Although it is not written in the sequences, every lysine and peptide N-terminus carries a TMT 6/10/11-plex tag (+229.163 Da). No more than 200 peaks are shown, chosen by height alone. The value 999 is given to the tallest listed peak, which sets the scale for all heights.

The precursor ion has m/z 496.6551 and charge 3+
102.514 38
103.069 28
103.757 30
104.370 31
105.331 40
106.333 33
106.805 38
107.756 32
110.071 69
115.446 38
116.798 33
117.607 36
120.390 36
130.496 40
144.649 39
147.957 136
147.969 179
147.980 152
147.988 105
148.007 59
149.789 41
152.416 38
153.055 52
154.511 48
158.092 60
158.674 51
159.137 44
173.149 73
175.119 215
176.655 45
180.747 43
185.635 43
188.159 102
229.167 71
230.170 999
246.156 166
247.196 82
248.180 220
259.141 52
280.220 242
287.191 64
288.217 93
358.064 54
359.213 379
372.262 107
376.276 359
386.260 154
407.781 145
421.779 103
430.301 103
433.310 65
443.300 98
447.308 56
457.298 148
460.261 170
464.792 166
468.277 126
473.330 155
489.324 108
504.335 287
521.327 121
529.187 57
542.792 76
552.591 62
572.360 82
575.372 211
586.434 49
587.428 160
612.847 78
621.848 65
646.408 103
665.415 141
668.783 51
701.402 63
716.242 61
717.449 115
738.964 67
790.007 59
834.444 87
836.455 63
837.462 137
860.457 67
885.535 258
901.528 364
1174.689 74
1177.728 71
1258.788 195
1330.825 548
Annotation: 376.276 y1 +K, 504.335 y3 +GA, 575.372 y4 +A, 646.408 y5 +A, 717.449 y6 +A, 901.528 y8 +P[Oxidation]A, 587.428 b1 +K, 386.260 b3++ +P[Oxidation]A, 421.779 b4++ +A, 457.298 b5++ +A, 521.327 b7++ +AG, 230.170 tag ion
Suggested sequence: KP[Oxidation]AAAAGAK
Conf.: moderate
Next best: none
Measured neutral mass: 1486.943 Da

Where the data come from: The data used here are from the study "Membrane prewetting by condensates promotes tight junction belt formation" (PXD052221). Origin (species): Canis lupus familiaris. Sample details: strain: MDCK-II. Protease: trypsin. Instrument = Orbitrap Fusion Lumos.